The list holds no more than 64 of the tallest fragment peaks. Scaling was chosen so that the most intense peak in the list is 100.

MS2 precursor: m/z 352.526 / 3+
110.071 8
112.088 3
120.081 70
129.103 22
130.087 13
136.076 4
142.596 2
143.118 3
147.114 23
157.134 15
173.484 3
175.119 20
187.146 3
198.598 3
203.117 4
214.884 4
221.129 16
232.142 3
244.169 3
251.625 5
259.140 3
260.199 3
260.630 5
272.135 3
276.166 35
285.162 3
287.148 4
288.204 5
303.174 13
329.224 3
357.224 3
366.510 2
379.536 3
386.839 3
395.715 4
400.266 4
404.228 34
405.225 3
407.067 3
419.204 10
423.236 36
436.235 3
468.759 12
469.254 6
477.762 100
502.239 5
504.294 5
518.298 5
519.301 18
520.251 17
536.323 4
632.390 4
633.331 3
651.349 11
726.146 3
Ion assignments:
175.119 → y1 +R
276.166 → y2 +T
423.236 → y3 +F
536.323 → y4 +L
651.349 → y5 +D
404.228 → y6++ +R
477.762 → y7++ +F
405.225 → b3 +TFR
203.117 → b3++
520.251 → b4 +D
260.630 → b4++
633.331 → b5 +L
259.140 → y2-NH3
519.301 → y4-NH3
395.715 → y6-NH3++
468.759 → y7-H2O++
469.254 → y7-NH3++
502.239 → b4-H2O
251.625 → b4-H2O++
221.129 → a2
272.135 → internal RD
419.204 → internal FRD
112.088 → imm(R-NH3)
120.081 → imm(F)
Sequences that fit: {"TFRDLFTR": "very high"}
Modifications: none
Formula: C48H74N14O13
Intensity explained: 71%
Backbone bonds with an ion: 7 of 7
Source protein: Inverted formin-2 (Inf2, Q0GNC1)
Location: 948-955
Taxon: Mus musculus
Observed mass: 1054.556 Da
Stretches of unproven order: none

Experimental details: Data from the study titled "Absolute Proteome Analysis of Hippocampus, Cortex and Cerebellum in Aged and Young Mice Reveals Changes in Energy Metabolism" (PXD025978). The sample material stems from Mus musculus. Recorded for this sample: strain: C57BL/10J; extract: SDS lysate, MED FASP LysC and trypsin digest. Peptides were generated by digestion with trypsin. Note that the data were acquired on Q Exactive HF with HCD fragmentation.